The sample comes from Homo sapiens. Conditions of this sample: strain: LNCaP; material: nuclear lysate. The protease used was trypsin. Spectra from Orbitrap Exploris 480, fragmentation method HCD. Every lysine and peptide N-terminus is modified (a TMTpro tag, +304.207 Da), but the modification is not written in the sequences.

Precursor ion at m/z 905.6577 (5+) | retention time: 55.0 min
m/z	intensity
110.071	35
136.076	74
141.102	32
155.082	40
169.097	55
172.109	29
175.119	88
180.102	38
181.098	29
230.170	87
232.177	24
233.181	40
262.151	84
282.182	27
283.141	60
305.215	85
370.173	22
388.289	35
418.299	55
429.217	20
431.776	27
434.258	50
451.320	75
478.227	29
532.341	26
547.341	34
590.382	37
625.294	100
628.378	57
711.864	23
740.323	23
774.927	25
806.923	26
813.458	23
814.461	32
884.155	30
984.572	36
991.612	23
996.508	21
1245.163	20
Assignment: LNVCVSKQPAIM[Oxidation]PGQSYGLEDGSCSYKDFSESR (probable)
PTMs: oxidation on M12; Backbone bonds with an ion: 8 of 32; Protein: Heterogeneous nuclear ribonucleoprotein L (HNRNPL, P14866); Residues: 449-481; Precursor neutral mass: 4523.252 Da
Fragment assignments:
y1 +R 175.119
y2 +S 262.151
y4 +SE 478.227
y5 +F 625.294
y6 +D 740.323
y9²⁺ +SYK 711.864
b1 +L 418.299
b2 +N 532.341
int. PAI 282.182
int. PGQ 283.141
int. PGQS 370.173
int. PAIM[Oxidation] 429.217
imm Y 136.076
tag ion 305.215